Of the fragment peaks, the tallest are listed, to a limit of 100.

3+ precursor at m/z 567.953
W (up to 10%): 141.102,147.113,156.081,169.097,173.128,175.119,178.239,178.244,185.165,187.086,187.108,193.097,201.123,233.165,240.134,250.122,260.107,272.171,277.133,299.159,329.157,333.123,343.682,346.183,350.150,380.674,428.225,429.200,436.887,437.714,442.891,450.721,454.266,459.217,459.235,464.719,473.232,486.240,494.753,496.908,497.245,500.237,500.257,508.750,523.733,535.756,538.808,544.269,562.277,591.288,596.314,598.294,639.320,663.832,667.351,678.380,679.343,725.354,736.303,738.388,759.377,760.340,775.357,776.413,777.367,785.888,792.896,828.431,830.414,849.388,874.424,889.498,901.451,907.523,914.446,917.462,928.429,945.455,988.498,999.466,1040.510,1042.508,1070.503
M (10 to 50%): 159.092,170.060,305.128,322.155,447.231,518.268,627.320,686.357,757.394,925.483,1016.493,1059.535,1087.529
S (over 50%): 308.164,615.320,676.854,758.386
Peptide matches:
#1 WYVGRDPAAAPATGNR - firm
Elemental formula: C75H112N24O22; Calculated mass: 1700.8383 Da; Intensity explained: 78%; Bonds covered: 13 of 15; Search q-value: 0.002; Neutral mass: 1700.837 Da
Peak assignments:
175.119	y1
346.183	y3
447.231	y4
518.268	y5
615.320	y6
308.164	y6++
686.357	y7
343.682	y7++
757.394	y8
828.431	y9
925.483	y10
1040.510	y11
627.320	y13++
676.854	y14++
758.386	y15++
350.150	b2
777.367	b6
874.424	b7
437.714	b7++
945.455	b8
473.232	b8++
1016.493	b9
508.750	b9++
1087.529	b10
544.269	b10++
329.157	y3-NH3
500.257	y5-H2O
598.294	y6-NH3
299.159	y6-H2O++
760.340	b6-NH3
380.674	b6-NH3++
429.200	b7-NH3++
928.429	b8-NH3
464.719	b8-NH3++
999.466	b9-NH3
500.237	b9-NH3++
1070.503	b10-NH3
535.756	b10-NH3++
322.155	a2
917.462	a8
988.498	a9
1059.535	a10
562.277	parent-NH3+++
141.102	int. PA-CO
169.097	int. PA
240.134	int. PAA
428.225	int. VGRD
159.092	imm W

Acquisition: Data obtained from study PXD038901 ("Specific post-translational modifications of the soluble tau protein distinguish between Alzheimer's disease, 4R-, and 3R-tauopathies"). The sample was sourced from Homo sapiens. Sample conditions: material: post mortem brain cortex. The protein sample was treated with trypsin for digestion. Peptides were fragmented with HCD and the spectra were recorded on Orbitrap Fusion Lumos.